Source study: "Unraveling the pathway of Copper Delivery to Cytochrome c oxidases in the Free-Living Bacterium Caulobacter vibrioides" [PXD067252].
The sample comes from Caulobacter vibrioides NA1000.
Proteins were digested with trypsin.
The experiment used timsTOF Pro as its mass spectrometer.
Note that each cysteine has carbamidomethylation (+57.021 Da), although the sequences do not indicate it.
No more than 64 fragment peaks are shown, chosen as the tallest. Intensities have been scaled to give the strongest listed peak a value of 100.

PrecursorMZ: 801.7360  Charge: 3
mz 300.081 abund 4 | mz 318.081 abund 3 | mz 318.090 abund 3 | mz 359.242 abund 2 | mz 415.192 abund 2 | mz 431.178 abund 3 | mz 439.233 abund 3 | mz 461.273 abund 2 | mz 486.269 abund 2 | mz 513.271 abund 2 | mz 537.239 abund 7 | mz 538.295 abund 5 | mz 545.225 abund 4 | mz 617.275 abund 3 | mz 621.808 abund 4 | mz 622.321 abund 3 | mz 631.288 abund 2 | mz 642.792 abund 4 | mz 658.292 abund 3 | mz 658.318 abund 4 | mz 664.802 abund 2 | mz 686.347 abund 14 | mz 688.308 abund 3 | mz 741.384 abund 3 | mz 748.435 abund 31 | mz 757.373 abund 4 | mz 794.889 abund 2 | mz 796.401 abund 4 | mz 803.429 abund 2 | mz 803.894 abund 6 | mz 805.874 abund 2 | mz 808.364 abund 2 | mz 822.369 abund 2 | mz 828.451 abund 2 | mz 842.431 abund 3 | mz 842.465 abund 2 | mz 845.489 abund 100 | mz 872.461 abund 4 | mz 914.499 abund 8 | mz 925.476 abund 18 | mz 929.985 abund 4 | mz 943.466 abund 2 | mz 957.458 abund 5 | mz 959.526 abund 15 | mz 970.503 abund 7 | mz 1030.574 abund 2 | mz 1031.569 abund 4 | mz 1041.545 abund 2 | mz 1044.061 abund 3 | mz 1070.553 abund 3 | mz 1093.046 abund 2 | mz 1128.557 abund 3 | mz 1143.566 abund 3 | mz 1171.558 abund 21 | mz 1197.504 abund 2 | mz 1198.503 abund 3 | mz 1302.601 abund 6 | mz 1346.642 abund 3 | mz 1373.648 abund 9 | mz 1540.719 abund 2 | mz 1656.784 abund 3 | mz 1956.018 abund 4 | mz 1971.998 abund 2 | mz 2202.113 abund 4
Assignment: DSDLNLVREEMAANPPLVTYR
Probability: 99%
Could also be: none
Modified residues: none
Elemental formula: C103H167N29O35S
Mass error: -1.6 ppm
Matched intensity: 59%
Protein: Thiol:disulfide interchange protein tlpA (CCNA_02293, A0A0H3CAB2)
Position in protein: 135-155
Observed mass: 2402.186 Da
Ion assignments: 300.081 is b3-H2O, 318.090 is b3, 415.192 is int(REE), 431.178 is b4, 439.233 is y3, 538.295 is y4, 545.225 is b5, 642.792 is b11-H2O 2+, 658.292 is b6, 748.435 is y6, 757.373 is b7, 828.451 is y7-NH3, 845.489 is y7, 929.985 is y16 2+, 959.526 is y8, 1030.574 is y9, 1143.566 is a10, 1171.558 is b10, 1302.601 is b11, 1373.648 is b12, 1540.719 is b14-H2O, 1956.018 is y17-NH3